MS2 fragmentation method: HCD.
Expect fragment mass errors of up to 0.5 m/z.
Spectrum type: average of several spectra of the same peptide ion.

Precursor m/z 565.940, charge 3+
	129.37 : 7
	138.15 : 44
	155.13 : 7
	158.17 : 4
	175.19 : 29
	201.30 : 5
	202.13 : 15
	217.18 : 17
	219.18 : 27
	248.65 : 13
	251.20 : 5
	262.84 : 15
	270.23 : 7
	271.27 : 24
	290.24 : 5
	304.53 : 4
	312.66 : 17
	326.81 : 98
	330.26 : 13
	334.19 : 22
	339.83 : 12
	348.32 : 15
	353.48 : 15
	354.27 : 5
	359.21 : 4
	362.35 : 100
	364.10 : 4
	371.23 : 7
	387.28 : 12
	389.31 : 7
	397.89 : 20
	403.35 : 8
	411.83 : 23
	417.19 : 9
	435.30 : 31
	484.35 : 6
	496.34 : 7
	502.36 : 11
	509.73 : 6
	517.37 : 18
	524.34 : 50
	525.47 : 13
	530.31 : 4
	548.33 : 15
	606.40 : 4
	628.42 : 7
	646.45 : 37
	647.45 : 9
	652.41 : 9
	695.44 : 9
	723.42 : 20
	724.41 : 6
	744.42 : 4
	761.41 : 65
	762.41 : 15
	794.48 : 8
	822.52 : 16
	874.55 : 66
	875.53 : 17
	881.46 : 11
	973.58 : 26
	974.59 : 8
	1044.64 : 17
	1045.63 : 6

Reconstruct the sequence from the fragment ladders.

Given a precursor m/z of 565.940 and a charge of 3+, the neutral mass equals 1694.798 Da.

Reading from the C-terminal end, the y series starts at water plus a proton (19.018):
y1 175.19: +156.17 = R
y2 290.24: +115.05 = D
y3 403.35: +113.11 = L/I
y4 517.37: +114.02 = N
y5 646.45: +129.08 = E
y6 761.41: +114.96 = D
y7 874.55: +113.14 = L/I
y8 973.58: +99.03 = V
y9 1044.64: +71.06 = A
Between the last y ion and the whole peptide (MH+): 651.17 = a gap (residues unknown)

b ladder as read from the N-terminus, with a proton (1.007) as the base:
b ion 387.28: +386.27 = a gap (residues unknown)
b ion 524.34: +137.06 = H
b ion 652.41: +128.07 = K/Q
b ion 723.42: +71.01 = A
b ion 822.52: +99.10 = V

Combined: <386.27>H(K/Q)AVLDENLDR. These steps give only the mass of each gap. L = Leu or Ile.

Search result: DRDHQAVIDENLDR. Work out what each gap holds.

The gap of 386.27 is DRD, calculated 386.155.
The peptide's calculated mass is 1694.797 Da.

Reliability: 99%
Assignments: 158.17 (y1-NH3), 175.19 (y1), 202.13 (y3²⁺), 262.84 (b4²⁺), 290.24 (y2), 312.66 (b8³⁺), 326.81 (b5²⁺), 359.21 (a3), 362.35 (b6²⁺), 387.28 (b3), 403.35 (y3), 411.83 (b7²⁺), 496.34 (a4), 517.37 (y4), 524.34 (b4), 525.47 (b4 isotope), 628.42 (y5-H2O), 646.45 (y5), 652.41 (b5), 723.42 (b6), 724.41 (b6 isotope), 744.42 (y6-NH3), 761.41 (y6), 762.41 (y6 isotope), 822.52 (b7), 874.55 (y7), 875.53 (y7 isotope), 973.58 (y8), 974.59 (y8 isotope), 1044.64 (y9), 1045.63 (y9 isotope)